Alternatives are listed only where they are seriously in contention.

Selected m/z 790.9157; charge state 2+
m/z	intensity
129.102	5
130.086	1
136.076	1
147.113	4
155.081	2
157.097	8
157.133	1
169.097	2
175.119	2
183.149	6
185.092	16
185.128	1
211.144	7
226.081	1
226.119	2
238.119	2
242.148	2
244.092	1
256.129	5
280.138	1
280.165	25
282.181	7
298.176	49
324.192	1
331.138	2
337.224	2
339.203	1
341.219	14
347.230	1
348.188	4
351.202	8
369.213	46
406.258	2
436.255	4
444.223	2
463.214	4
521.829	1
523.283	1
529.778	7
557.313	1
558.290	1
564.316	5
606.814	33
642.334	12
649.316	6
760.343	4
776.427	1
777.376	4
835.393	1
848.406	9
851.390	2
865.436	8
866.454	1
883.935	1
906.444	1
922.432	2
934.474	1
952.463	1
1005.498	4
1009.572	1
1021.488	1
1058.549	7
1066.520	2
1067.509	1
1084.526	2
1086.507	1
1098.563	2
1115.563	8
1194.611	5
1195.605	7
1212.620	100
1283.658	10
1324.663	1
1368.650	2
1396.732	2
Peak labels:
- 147.113: y1
- 348.188: y3
- 463.214: y4
- 649.316: y6
- 777.376: y7
- 848.406: y8
- 1058.549: y10
- 529.778: y10++
- 1115.563: y11
- 558.290: y11++
- 1212.620: y12
- 606.814: y12++
- 1283.658: y13
- 642.334: y13++
- 1396.732: y14
- 185.092: b2
- 298.176: b3
- 369.213: b4
- 523.283: b6
- 129.102: y1-H2O
- 130.086: y1-NH3
- 760.343: y7-NH3
- 1194.611: y12-H2O
- 1195.605: y12-NH3
- 280.165: b3-H2O
- 351.202: b4-H2O
- 157.097: a2
- 341.219: a4
- 155.081: int. PG
- 157.133: int. LA-CO
- 169.097: int. AP
- 183.149: int. PL-CO
- 185.128: int. LA
- 211.144: int. PL
- 226.119: int. APG
- 282.181: int. PLA
- 339.203: int. LAPG
- 436.255: int. PLAPG
- 564.316: int. PGPLAQ
Likeliest peptide: SPLAPGPLAQSVDSNK - very high, 99%
Modifications: none
Chemical formula: C68H113N19O24
Bonds covered: 11 of 15
Protein: FAD-dependent oxidoreductase domain-containing protein 2 (FOXRED2, Q8IWF2)
Residues: 666-681
Protein's organism: Homo sapiens
Measured neutral mass: 1579.817 Da
Residues the ladder does not order: S1-P2, P7-L8, S11-V12, S14-N15

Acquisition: Sample: Homo sapiens. Fragmentation used: HCD.